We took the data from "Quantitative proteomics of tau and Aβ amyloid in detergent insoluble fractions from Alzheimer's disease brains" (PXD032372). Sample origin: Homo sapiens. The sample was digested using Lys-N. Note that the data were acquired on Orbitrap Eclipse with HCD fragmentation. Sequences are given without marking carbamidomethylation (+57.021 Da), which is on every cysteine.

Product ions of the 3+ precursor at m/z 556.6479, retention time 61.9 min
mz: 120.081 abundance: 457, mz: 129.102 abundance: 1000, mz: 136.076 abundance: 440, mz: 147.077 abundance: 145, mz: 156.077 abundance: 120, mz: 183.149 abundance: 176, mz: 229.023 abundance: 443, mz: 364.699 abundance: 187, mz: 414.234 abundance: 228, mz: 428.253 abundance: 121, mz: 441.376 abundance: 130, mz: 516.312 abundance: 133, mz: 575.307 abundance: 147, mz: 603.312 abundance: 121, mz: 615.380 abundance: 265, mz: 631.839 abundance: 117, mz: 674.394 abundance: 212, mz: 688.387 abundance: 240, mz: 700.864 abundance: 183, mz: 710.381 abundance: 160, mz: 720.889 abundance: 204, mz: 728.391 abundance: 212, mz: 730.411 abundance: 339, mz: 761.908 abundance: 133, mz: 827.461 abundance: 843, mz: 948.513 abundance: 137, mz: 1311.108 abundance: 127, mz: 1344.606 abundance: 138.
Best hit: KVDGAKELPDVLERV (90%)
Modifications: none
Molecular formula: C73H126N20O24
Calculated mass: 1666.9254 Da
Mass error: -2.1 ppm
Cleavages seen: 6 of 14
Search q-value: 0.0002
From protein: Prolyl endopeptidase (PREP, P48147)
Location: 157-171
Taxon: Homo sapiens
Residues the ladder does not order: K1-V2, D3-E7, L12-V15
Fragment assignments:
| m/z | ion |
|---|---|
| 364.699 | b(7)^2 |
| 414.234 | y(7)^2 |
| 516.312 | y(4) |
| 615.380 | y(5) |
| 710.381 | b(7)-18 |
| 720.889 | y(13)^2 |
| 728.391 | b(7) |
| 730.411 | y(6) |
| 761.908 | y(14)-17^2 |
| 827.461 | y(7) |